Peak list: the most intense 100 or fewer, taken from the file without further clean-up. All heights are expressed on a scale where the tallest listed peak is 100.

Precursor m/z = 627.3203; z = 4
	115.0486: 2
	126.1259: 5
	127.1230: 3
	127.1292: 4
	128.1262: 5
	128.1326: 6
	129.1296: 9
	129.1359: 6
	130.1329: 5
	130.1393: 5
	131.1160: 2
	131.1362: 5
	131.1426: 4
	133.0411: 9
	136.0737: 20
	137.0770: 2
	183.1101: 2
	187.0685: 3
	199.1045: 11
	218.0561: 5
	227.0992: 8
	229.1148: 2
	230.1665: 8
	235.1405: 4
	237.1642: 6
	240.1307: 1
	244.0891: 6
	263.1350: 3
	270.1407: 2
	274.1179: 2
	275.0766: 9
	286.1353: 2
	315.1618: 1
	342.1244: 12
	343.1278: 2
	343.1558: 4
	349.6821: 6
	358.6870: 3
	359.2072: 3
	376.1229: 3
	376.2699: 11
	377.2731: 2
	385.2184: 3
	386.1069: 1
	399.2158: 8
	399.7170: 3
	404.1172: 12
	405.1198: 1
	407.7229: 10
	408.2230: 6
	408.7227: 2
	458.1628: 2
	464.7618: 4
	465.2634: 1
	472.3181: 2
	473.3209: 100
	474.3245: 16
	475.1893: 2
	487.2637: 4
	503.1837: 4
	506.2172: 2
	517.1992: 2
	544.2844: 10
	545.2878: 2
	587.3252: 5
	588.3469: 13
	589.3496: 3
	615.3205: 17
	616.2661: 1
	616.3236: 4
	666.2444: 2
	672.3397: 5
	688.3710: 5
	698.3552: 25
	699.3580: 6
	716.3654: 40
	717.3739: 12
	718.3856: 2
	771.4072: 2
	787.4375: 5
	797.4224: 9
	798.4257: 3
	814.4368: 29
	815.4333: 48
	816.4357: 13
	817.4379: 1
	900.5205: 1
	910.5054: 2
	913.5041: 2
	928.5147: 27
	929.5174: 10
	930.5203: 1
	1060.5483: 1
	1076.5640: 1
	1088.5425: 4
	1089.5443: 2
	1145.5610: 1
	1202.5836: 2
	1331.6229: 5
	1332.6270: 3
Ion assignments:
376.2699 → y1
473.3209 → y2
237.1642 → y2^2+
588.3469 → y3
814.4368 → y5
407.7229 → y5^2+
913.5041 → y6
1076.5640 → y7
359.2072 → b1
487.2637 → b2
544.2844 → b3
615.3205 → b4
716.3654 → b5
815.4333 → b6
928.5147 → b7
1088.5425 → b8
1145.5610 → b9
1202.5836 → b10
1331.6229 → b11
672.3397 → y10-H2O^2+
698.3552 → b5-H2O
797.4224 → b6-H2O
910.5054 → b7-H2O
587.3252 → a4
688.3710 → a5
787.4375 → a6
900.5205 → a7
1060.5483 → a8
115.0486 → int(GG)
187.0685 → int(GE)
199.1045 → int(PE-CO)
218.0561 → int(C(cam)G)
227.0992 → int(PE)
229.1148 → int(EV)
235.1405 → int(VY-CO)
244.0891 → int(GGE)
263.1350 → int(VY)
274.1179 → int(LC(cam))
275.0766 → int(C(cam)GG)
286.1353 → int(GEV)
342.1244 → int(PED)
343.1558 → int(GGEV)
404.1172 → int(C(cam)GGE)
133.0411 → imm. C(cam)
136.0737 → imm. Y
230.1665 → intact tag
126.1259 → tag reporter
127.1230 → tag reporter
127.1292 → tag reporter
128.1262 → tag reporter
128.1326 → tag reporter
129.1296 → tag reporter
129.1359 → tag reporter
130.1329 → tag reporter
130.1393 → tag reporter
131.1362 → tag reporter
131.1426 → tag reporter
137.0770 → imm. Y isotope
343.1278 → int(PED) isotope
377.2731 → y1 isotope
405.1198 → int(C(cam)GGE) isotope
408.2230 → y5^2+ isotope
408.7227 → y5^2+ 2nd isotope
474.3245 → y2 isotope
545.2878 → b3 isotope
589.3496 → y3 isotope
616.3236 → b4 isotope
699.3580 → b5-H2O isotope
717.3739 → b5 isotope
798.4257 → b6-H2O isotope
816.4357 → b6 isotope
817.4379 → b6 2nd isotope
929.5174 → b7 isotope
930.5203 → b7 2nd isotope
1089.5443 → b8 isotope
1332.6270 → b11 isotope
Candidate peptides:
  (tmt)-EQGATVLC(cam)GGEVYVPEDPK(tmt) (99%)
Molecular formula: C104[13C]8H178N24[15N]2O36S; Theoretical neutral mass: 2505.2827 Da; Explained intensity: 91%; Cleavages seen: 17 of 18; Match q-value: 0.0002; Protein's organism: Mus musculus; Precursor neutral mass: 2505.252 Da

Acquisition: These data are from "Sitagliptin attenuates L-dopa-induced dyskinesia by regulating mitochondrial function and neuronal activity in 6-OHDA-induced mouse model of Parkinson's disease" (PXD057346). Sample from Mus musculus. Sample details: run type: fraction series; material: striatum; mixed conditions: vehicle + L-dopa and sitagliptin + L-dopa; fraction: fraction 05. Proteins were proteolysed with trypsin. Mass spectrometer Orbitrap Exploris 240, fragmentation HCD.